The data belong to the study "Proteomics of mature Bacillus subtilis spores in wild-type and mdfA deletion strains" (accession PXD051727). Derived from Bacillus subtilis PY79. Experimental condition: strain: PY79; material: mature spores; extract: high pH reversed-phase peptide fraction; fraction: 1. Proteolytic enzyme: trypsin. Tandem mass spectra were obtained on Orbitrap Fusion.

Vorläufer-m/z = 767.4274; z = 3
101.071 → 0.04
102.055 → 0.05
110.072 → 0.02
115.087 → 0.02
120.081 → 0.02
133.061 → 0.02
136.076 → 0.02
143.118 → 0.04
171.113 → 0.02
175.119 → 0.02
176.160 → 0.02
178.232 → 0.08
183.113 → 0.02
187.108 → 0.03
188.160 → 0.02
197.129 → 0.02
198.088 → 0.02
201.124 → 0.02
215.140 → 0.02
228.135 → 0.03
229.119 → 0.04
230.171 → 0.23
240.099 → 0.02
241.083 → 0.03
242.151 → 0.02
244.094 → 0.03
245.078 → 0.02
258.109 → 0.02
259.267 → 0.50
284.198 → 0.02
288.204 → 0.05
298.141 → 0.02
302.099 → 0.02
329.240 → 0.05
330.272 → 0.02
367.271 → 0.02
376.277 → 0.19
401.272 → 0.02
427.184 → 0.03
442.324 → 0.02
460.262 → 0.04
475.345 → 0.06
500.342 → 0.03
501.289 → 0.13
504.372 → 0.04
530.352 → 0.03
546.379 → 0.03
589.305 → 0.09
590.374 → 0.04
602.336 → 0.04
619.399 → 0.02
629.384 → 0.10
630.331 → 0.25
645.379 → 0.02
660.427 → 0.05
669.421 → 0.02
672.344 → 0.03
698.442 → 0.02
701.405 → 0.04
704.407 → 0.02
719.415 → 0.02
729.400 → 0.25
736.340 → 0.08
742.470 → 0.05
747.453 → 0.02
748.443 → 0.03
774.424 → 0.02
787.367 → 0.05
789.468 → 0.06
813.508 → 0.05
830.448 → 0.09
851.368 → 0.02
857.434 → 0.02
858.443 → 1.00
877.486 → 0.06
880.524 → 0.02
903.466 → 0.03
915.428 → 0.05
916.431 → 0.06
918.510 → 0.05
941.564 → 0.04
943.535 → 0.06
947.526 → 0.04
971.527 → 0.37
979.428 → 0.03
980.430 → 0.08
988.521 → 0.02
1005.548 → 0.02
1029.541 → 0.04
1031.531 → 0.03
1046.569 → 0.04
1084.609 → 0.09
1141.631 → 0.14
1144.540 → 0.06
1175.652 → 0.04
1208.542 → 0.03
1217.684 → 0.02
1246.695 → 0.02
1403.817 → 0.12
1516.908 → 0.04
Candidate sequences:
1. (tmt)-VGDEVEIIGLQEENK(ac)K(tmt) 0.85
Precursor mass error: -3.2 ppm
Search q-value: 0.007
Protein match: Elongation factor Tu (tuf, P33166)
Protein positions: 240-255
Species: Bacillus subtilis
Measured neutral mass: 2299.260 Da
Stretches of unproven order: G2-D3
Peaks accounted for: 376.277 (y1 +K(tmt)); 546.379 (y2 +K(ac)); 660.427 (y3 +N); 789.468 (y4 +E); 918.510 (y5 +E); 1046.569 (y6 +Q); 329.240 (b1 +(tmt)-V); 501.289 (b3 +GD); 630.331 (b4 +E); 729.400 (b5 +V); 858.443 (b6 +E); 971.527 (b7 +I); 1084.609 (b8 +I); 1141.631 (b9 +G); 1029.541 (y6-NH3); 602.336 (a4); 701.405 (a5); 830.448 (a6); 943.535 (a7); 171.113 (IG internal); 201.124 (EV-CO internal); 229.119 (EV internal); 240.099 (QE-H2O internal); 242.151 (LQ internal); 244.094 (EN internal); 245.078 (DE internal); 258.109 (QE internal); 284.198 (IIG internal); 302.099 (GDE internal); 101.071 (imm Q); 102.055 (imm E); 143.118 (imm K(ac)); 230.171 (tag ion)